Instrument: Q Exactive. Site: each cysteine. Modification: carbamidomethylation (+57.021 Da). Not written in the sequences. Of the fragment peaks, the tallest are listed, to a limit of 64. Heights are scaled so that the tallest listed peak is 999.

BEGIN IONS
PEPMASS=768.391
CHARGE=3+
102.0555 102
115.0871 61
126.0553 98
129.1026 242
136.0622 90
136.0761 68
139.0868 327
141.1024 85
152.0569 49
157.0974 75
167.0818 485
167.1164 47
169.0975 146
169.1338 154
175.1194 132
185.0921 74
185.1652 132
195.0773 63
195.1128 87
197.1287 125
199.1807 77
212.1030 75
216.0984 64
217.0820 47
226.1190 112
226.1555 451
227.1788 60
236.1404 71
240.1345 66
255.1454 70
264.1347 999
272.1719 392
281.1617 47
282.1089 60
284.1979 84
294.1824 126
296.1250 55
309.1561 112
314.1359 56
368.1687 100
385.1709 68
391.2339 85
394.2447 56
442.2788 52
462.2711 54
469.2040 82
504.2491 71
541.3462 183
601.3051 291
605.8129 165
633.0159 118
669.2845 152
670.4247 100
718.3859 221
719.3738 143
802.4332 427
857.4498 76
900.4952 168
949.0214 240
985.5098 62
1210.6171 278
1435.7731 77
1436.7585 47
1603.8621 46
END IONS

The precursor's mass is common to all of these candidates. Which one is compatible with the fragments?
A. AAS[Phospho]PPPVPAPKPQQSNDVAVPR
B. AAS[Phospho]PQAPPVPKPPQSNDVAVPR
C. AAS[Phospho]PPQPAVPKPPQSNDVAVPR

It's A: AAS[Phospho]PPPVPAPKPQQSNDVAVPR. b and y ions matched to peaks: 14 for A, 7 for B and 8 for C.

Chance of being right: 99%
Fragment ions:
m/z 802.43: y15++
m/z 272.17: y2
m/z 1210.62: y11
m/z 949.02: y18++
m/z 718.39: y13++
m/z 541.35: y5
m/z 900.50: y17++
m/z 605.81: y11++
m/z 175.12: y1
m/z 294.18: internal PPV
m/z 309.16: b4-H3PO4
m/z 391.23: internal PPPV
m/z 1435.77: y13
m/z 857.45: y8
m/z 212.10: b3-H3PO4
m/z 255.15: y2-NH3
m/z 985.51: y9
m/z 115.09: a2
m/z 394.24: internal PAPK
m/z 462.27: internal PPVPA
m/z 442.28: y4
m/z 1436.76: y13 M+1
m/z 1603.86: y15